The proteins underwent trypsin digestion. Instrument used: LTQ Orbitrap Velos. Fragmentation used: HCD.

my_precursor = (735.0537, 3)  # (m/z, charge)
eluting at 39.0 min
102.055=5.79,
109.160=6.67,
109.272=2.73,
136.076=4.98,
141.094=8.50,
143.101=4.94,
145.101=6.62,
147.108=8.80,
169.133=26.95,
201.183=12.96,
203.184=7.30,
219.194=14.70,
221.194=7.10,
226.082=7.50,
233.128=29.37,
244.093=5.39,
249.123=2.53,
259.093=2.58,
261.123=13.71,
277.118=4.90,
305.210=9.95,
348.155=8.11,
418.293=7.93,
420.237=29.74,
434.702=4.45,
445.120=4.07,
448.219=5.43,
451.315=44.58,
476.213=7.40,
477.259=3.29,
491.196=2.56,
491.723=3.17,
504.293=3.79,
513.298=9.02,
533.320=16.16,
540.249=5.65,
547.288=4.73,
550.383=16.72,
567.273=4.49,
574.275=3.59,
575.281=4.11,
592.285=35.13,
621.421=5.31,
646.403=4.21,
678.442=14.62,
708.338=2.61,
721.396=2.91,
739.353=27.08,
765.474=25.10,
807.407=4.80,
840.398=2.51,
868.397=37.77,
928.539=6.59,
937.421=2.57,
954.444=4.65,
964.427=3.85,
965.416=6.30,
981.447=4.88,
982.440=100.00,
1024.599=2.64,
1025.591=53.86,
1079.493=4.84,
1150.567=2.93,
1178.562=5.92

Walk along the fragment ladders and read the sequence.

The precursor, m/z 735.0537 with charge state 3+, has neutral mass 2202.139 Da.

Start at 19.018 (water plus a proton) and follow the y series from the C-terminus:
y1 451.315: +432.297 = K(+304.21)
y2 550.383: +99.068 = V
y3 621.421: +71.038 = A
y4 678.442: +57.021 = G
y5 765.474: +87.032 = S
y6 928.539: +163.065 = Y
y7 1025.591: +97.052 = P
The gap from the last y ion to the whole peptide (MH+) is 1177.56, which corresponds to an unread stretch

We read the b series from the N-terminus, starting from a proton (1.007):
b1 420.237: +419.230 = D with the terminal +304.21
b2 477.259: +57.022 = G
b3 592.285: +115.026 = D
b4 739.353: +147.068 = F
b5 868.397: +129.044 = E
b6 982.440: +114.043 = N
b7 1079.493: +97.053 = P
b8 1178.562: +99.069 = V

The peptide (itraq8)-DGDFENPVPYSGAVK(itraq8) is the match, with a theoretical mass of 2202.142 Da.

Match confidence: near certain
Matched peaks: 982.44 is b6; 1025.59 is y7; 451.32 is y1; 868.40 is b5; 592.29 is b3; 420.24 is b1; 233.13 is internal-PY-CO; 739.35 is b4; 765.47 is y5; 550.38 is y2; 678.44 is y4; 261.12 is internal-PY; 305.21 is whole tag; 513.30 is y7++; 348.16 is internal-PYS; 226.08 is internal-EN-H2O; 476.21 is internal-PYSGA; 928.54 is y6; 965.42 is b6-NH3; 1178.56 is b8; 102.06 is E immonium; 244.09 is internal-EN; 621.42 is y3; 136.08 is Y immonium; 277.12 is internal-FE; 1079.49 is b7; 954.44 is a6; 575.28 is internal-PYSGAV; 964.43 is b6-H2O; 504.29 is y7-H2O++; 574.28 is b3-H2O; 477.26 is b2; 1150.57 is a8; 249.12 is internal-FE-CO; 840.40 is a5